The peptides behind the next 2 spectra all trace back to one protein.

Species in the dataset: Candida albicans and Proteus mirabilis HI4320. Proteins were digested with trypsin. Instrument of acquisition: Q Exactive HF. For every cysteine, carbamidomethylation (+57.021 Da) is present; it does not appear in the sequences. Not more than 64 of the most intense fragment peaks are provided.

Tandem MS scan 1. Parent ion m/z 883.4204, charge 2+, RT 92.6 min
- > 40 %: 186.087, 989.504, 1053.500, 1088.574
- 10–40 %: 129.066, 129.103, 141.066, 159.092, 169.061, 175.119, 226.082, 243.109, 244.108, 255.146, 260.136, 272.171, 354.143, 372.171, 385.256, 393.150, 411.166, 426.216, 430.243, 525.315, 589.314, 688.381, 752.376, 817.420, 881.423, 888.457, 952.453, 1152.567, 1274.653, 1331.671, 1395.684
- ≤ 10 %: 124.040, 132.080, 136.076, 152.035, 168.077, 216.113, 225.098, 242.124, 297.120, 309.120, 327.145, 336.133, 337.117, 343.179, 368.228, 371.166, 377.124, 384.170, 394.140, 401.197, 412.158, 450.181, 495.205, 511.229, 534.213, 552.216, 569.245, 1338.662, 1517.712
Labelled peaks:
175.119	y1
272.171	y2
385.256	y3
589.314	y5
752.376	y6
881.423	y7
952.453	y8
1053.500	y9
1152.567	y10
1338.662	y11
1395.684	y12
186.087	b2
243.109	b3
371.166	b4
255.146	y2-NH3
368.228	y3-NH3
525.315	y5-CH4SO
688.381	y6-CH4SO
817.420	y7-CH4SO
888.457	y8-CH4SO
989.504	y9-CH4SO
1088.574	y10-CH4SO
1274.653	y11-CH4SO
1331.671	y12-CH4SO
168.077	b2-H2O
169.061	b2-NH3
225.098	b3-H2O
226.082	b3-NH3
354.143	b4-NH3
411.166	b5-NH3
216.113	GW-CO internal
244.108	GW internal
343.179	GWV internal
136.076	immonium Y
159.092	immonium W
Best hit: GQGQGWVTAEYGM(ox)LPR
Confidence in the match: 99%

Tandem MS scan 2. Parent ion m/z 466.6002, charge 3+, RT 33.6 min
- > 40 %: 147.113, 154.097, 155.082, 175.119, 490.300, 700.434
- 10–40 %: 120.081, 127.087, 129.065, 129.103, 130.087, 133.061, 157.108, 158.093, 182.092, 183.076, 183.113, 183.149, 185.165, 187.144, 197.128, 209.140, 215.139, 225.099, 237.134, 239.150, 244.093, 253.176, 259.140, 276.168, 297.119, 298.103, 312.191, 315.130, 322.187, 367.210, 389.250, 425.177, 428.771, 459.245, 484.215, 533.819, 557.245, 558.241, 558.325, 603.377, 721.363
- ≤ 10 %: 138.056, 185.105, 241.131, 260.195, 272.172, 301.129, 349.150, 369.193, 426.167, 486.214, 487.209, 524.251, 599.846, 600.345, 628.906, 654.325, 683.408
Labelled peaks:
175.119	y1
276.168	y2
389.250	y3
490.300	y4
603.377	y5
700.434	y6
428.771	y7²⁺
599.846	y10²⁺
315.130	b3
157.108	y1-H2O
158.093	y1-NH3
259.140	y2-NH3
683.408	y6-NH3
533.819	y9-NH3²⁺
182.092	b2-H2O
183.076	b2-NH3
297.119	b3-H2O
298.103	b3-NH3
425.177	b4-H2O
426.167	b4-NH3
524.251	b5-H2O
187.144	IT-CO internal
197.128	IT-H2O internal
215.139	IT internal
244.093	DQ internal
312.191	PIT internal
600.345	y10²⁺ M+1
Best hit: QADQVRPITITR
Confidence in the match: 99%

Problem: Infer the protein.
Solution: Ribonuclease PH (rph, B4F0W3, Proteus mirabilis).

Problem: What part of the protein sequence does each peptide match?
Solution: QADQVRPITITR (7-18), GQGQGWVTAEYGMLPR (53-68).

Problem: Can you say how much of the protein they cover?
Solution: The peptides include 28 of the 238 residues of the protein (12%).